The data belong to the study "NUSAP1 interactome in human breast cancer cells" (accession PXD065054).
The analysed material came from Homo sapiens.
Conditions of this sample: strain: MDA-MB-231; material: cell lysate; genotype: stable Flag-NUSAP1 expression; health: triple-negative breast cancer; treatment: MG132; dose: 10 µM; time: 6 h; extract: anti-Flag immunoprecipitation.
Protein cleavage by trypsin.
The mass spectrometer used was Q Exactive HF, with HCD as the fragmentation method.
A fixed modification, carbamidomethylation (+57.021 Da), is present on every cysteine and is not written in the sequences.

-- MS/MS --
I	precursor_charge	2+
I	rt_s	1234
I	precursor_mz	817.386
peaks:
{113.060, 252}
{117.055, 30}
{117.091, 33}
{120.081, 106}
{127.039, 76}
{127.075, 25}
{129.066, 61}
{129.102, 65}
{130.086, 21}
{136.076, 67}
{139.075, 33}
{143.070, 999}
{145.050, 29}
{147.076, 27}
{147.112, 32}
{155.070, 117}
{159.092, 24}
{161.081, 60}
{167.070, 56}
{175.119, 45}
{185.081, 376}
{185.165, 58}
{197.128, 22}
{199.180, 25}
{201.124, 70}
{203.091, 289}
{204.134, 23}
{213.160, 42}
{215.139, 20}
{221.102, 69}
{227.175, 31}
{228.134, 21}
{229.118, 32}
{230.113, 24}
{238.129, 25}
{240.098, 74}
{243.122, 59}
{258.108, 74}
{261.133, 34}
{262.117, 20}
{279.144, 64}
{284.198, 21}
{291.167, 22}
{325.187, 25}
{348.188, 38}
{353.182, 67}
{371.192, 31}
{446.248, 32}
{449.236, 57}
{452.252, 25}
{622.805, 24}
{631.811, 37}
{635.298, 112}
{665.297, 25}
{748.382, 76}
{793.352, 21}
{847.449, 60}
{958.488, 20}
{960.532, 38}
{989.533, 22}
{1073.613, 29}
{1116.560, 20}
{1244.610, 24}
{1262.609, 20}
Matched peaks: no assignments
Peptide matches: no reliable match
Observed mass: 1632.757 Da